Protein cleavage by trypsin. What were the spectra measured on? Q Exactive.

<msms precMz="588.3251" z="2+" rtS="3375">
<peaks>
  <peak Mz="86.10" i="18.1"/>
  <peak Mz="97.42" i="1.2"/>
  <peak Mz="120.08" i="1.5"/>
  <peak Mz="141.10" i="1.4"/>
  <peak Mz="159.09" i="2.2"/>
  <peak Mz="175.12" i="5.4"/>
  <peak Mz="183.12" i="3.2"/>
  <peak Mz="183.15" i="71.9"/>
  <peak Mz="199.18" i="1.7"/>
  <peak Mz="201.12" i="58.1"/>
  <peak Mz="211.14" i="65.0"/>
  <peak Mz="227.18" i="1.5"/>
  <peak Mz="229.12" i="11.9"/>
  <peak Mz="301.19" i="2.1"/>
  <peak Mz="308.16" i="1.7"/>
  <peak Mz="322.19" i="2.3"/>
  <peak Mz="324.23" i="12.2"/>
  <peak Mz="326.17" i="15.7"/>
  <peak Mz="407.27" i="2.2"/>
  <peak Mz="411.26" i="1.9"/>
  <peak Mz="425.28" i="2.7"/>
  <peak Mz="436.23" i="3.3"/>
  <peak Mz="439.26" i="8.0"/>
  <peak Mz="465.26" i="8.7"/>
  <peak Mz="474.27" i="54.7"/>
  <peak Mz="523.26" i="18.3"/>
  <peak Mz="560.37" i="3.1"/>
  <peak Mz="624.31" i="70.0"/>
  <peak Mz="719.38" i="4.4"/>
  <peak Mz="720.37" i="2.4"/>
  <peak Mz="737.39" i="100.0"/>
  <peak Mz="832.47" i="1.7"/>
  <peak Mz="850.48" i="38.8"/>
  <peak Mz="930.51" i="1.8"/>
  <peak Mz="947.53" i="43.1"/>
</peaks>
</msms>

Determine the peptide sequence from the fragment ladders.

The 2+ precursor ion, m/z 588.3251, has neutral mass 1174.636 Da.

The y ions, taken from the C-terminus, build up from water plus a proton (19.018):
y1 175.12: +156.10 = R
y2 322.19: +147.07 = F
y3 436.23: +114.04 = N
y4 523.26: +87.03 = S
y5 624.31: +101.05 = T
y6 737.39: +113.08 = L/I
y7 850.48: +113.09 = L/I
y8 947.53: +97.05 = P
The whole peptide (MH+) lies 228.11 above the last y ion, matching a gap that may be D + L/I, or E + V, or M + P (this step gives no order)

From a start of one proton (1.007), the b ions read from the N-terminal end:
b2 229.12: +228.11 = a gap that may be D + L/I, or E + V, or M + P (this step gives no order)
b3 326.17: +97.05 = P
b4 439.26: +113.09 = L/I

Combined: <228.11>PLLTSNFR. These steps give only the mass of each gap. L stands for leucine or isoleucine, which have the same mass.

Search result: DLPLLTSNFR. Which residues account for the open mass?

DL accounts for the 228.11 gap (calc. 228.111).
The peptide's calculated mass is 1174.635 Da.

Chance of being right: 99%
Peak annotations: 737.39 (y6+); 183.15 (internal LP-CO); 624.31 (y5+); 211.14 (internal LP); 201.12 (a2+); 474.27 (y8++); 947.53 (y8+); 850.48 (y7+); 523.26 (y4+); 86.10 (immonium L/I); 326.17 (b3+); 324.23 (internal LPL); 229.12 (b2+); 465.26 (y8-H2O++); 439.26 (b4+); 175.12 (y1+); 719.38 (y6-H2O+); 436.23 (y3+); 425.28 (internal PLLT); 720.37 (y6-NH3+); 322.19 (y2+); 411.26 (a4+); 930.51 (y8-NH3+); 199.18 (internal LL-CO); 308.16 (b3-H2O+); 832.47 (y7-H2O+); 227.18 (internal LL); 120.08 (immonium F)